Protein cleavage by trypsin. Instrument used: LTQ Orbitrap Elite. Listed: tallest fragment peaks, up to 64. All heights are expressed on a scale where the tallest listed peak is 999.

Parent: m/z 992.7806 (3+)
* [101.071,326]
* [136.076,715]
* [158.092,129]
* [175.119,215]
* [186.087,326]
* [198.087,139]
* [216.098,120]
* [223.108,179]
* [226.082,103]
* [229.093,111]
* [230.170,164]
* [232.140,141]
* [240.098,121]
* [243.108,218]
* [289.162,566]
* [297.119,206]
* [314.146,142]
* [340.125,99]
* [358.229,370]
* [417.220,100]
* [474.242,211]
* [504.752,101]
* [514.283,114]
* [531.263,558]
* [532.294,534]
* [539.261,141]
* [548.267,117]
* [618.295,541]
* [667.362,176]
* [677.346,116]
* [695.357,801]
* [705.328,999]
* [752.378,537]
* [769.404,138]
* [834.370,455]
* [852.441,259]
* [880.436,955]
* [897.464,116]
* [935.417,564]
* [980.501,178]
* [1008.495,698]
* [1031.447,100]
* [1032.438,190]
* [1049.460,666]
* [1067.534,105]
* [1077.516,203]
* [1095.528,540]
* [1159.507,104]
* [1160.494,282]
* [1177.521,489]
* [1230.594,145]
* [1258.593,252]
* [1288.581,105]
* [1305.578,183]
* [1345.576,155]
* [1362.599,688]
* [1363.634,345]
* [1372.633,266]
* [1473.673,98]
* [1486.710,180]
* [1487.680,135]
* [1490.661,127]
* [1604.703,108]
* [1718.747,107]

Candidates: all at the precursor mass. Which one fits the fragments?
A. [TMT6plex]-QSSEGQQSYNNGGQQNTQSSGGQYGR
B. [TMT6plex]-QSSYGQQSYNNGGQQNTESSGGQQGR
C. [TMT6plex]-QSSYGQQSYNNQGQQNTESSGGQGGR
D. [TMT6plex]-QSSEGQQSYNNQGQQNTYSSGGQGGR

Pick C, [TMT6plex]-QSSYGQQSYNNQGQQNTESSGGQGGR. In terms of matched b and y ions, the counts are 4 for A, 14 for B, 26 for C and 10 for D.

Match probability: 0.99
Peak identities: 101.07 -> imm Q, 136.08 -> imm Y, 158.09 -> y1-NH3, 175.12 -> y1, 186.09 -> internal-GQ, 198.09 -> internal-QS-H2O, 216.10 -> internal-QS, 229.09 -> internal-NN, 230.17 -> tag ion, 232.14 -> y2, 243.11 -> internal-NQ, 289.16 -> y3, 314.15 -> internal-GQQ, 358.23 -> b1, 417.22 -> y4, 474.24 -> y5, 514.28 -> b3-H2O, 531.26 -> y6, 532.29 -> b3, 618.30 -> y7, 667.36 -> a4, 677.35 -> b4-H2O, 695.36 -> b4, 705.33 -> y8, 752.38 -> b5, 834.37 -> y9, 852.44 -> a6, 880.44 -> b6, 935.42 -> y10, 980.50 -> a7, 1008.50 -> b7, 1031.45 -> y11-H2O, 1032.44 -> y11-NH3, 1049.46 -> y11, 1067.53 -> a8, 1077.52 -> b8-H2O, 1095.53 -> b8, 1159.51 -> y12-H2O, 1160.49 -> y12-NH3, 1177.52 -> y12, 1230.59 -> a9, 1258.59 -> b9, 1305.58 -> y13, 1345.58 -> y14-NH3, 1362.60 -> y14, 1372.63 -> b10, 1490.66 -> y15, 1604.70 -> y16, 1718.75 -> y17